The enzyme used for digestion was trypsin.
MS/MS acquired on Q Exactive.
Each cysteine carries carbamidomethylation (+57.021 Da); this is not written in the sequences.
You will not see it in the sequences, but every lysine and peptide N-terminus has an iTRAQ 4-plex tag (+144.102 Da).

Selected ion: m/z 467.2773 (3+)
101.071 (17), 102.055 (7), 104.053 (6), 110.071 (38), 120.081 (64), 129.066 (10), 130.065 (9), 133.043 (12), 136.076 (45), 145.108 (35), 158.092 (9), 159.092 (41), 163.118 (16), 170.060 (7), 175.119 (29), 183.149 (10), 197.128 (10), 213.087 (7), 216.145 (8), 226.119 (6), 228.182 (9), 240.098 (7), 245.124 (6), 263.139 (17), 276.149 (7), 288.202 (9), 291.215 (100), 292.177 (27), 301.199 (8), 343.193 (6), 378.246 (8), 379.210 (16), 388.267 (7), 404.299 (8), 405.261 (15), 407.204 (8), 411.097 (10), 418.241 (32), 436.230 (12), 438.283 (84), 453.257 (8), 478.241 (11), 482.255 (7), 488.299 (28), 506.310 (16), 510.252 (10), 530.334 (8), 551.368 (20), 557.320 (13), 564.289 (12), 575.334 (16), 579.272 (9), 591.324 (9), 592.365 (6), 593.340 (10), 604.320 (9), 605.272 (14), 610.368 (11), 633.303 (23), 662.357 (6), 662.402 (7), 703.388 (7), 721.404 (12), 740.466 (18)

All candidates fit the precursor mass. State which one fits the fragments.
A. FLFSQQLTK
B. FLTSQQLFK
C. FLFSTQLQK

B; FLTSQQLFK.

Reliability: confident
Peak labels: 291.215 -> y(1) +K, 438.283 -> y(2) +F, 551.368 -> y(3) +L, 292.177 -> b(1) +F, 405.261 -> b(2) +L, 506.310 -> b(3) +T, 593.340 -> b(4) +S, 721.404 -> b(5) +Q, 662.402 -> y(4)-NH3, 488.299 -> b(3)-H2O, 575.334 -> b(4)-H2O, 703.388 -> b(5)-H2O, 101.071 -> Imm-Q, 120.081 -> Imm-F, 145.108 -> whole tag